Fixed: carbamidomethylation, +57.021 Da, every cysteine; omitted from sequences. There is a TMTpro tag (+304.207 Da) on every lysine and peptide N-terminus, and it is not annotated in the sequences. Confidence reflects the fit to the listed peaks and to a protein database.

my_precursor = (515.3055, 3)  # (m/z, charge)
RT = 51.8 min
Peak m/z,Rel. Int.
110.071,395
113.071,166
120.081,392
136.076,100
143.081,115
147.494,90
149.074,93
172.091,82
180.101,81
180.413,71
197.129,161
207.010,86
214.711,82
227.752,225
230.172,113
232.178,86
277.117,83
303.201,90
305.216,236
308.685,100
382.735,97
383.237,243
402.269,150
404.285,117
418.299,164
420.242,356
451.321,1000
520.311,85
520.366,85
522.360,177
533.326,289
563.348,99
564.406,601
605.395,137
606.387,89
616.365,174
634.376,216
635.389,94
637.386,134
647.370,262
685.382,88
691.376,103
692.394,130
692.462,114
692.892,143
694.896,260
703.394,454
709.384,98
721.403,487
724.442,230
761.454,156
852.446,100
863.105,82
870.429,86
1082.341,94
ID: DLTSMQLK
Confidence in the match: 0.50
Next best: DLTSMQIK 0.50
The sequence fits with Ile and with Leu.
Matched peaks (top candidate):
| m/z | ion |
|---|---|
| 451.321 | y_1 |
| 564.406 | y_2 |
| 721.403 | b_4 |
| 703.394 | b_4-H2O |
| 420.242 | b_1 |
| 533.326 | b_2 |
| 305.216 | intact tag |
| 634.376 | b_3 |
| 616.365 | b_3-H2O |
| 692.462 | y_3 |
| 852.446 | b_5 |

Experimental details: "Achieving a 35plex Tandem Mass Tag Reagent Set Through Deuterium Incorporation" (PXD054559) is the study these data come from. The sample derives from Homo sapiens. Conditions of this sample: material: cells. The proteins had been digested by trypsin. Fragment ions were generated by HCD.